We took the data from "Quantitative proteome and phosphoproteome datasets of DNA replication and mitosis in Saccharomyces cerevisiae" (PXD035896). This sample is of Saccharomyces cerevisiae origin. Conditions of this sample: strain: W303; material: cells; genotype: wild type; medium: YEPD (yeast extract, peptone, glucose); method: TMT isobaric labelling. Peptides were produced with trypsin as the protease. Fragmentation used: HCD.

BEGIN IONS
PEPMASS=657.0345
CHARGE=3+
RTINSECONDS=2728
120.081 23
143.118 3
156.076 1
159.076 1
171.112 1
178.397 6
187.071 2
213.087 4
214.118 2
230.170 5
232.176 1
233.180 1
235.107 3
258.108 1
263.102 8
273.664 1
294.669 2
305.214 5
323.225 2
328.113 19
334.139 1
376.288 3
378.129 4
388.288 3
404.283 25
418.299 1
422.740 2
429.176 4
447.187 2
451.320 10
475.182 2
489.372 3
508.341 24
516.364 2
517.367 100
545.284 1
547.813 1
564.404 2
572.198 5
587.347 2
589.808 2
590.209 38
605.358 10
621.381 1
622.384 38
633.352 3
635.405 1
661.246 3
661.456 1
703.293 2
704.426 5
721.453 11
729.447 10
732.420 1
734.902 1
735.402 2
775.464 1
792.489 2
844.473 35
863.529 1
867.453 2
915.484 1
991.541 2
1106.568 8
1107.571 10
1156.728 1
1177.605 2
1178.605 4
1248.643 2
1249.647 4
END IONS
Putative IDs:
#1 [+304.2071]-VIPDDFDAAVNGK[+304.2071], probability 99%
Mods: a TMTpro tag on the N-terminus and a TMTpro tag on K13 | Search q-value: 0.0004 | Protein: Eukaryotic translation initiation factor 2 subunit beta (SUI3, P09064) | Taxon: Saccharomyces cerevisiae | Precursor neutral mass: 1968.082 Da | Order not shown by the fragments: P3-D4
Peaks accounted for: 120.081 (immonium F); 143.118 (AV-CO internal); 159.076 (DA-CO internal); 171.112 (AV internal); 187.071 (DA internal); 213.087 (PD internal); 214.118 (VN internal); 235.107 (DF-CO internal); 258.108 (DAA internal); 263.102 (DF internal); 305.214 (cleaved tag); 328.113 (PDD internal); 334.139 (FDA internal); 376.288 (a1); 378.129 (DDF internal); 404.283 (b1); 451.320 (y1); 475.182 (PDDF internal); 489.372 (a2); 508.341 (y2); 517.367 (b2); 590.209 (PDDFD internal); 605.358 (y3-NH3); 622.384 (y3); 661.246 (PDDFDA internal); 704.426 (y4-NH3); 721.453 (y4); 729.447 (b4); 775.464 (y5-NH3); 792.489 (y5); 844.473 (b5); 863.529 (y6); 991.541 (b6); 1106.568 (b7); 1107.571 (b7 M+1); 1177.605 (b8); 1248.643 (b9)